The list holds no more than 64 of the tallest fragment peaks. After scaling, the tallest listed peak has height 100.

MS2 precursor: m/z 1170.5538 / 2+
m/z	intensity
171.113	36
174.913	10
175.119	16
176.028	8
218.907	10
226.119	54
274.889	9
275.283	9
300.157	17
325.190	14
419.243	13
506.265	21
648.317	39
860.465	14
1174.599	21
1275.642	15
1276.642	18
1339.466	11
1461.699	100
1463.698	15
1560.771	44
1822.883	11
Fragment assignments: 175.119 -> y(1) | 419.243 -> y(3) | 648.317 -> y(5) | 860.465 -> y(7) | 1174.599 -> y(10) | 1275.642 -> y(11) | 1461.699 -> y(13) | 1560.771 -> y(14) | 1822.883 -> y(16) | 171.113 -> b(2) | 300.157 -> b(3) | 1276.642 -> y(11) M+1
Candidate peptides:
1. GLEMSDFVGETGEQLVNDMLR, 99%
Chemical formula: C98H158N26O36S2 | Precursor error: +6.7 ppm | Bond coverage: 11 of 20 | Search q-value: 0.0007 | Neutral mass: 2339.093 Da | Order not shown by the fragments: G1-L2, M4-S5, D6-F7, G9-E10, G12-Q14, L15-V16, N17-D18, M19-L20

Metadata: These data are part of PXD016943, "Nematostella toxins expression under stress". Sample source (organism): Nematostella vectensis. Recorded for this sample: material: whole polyps (3 females pooled); strain: North Carolina population; treatment: control (20 °C, normal conditions). Digestion of the proteins employed trypsin. Precursors were fragmented using HCD; instrument: Q Exactive.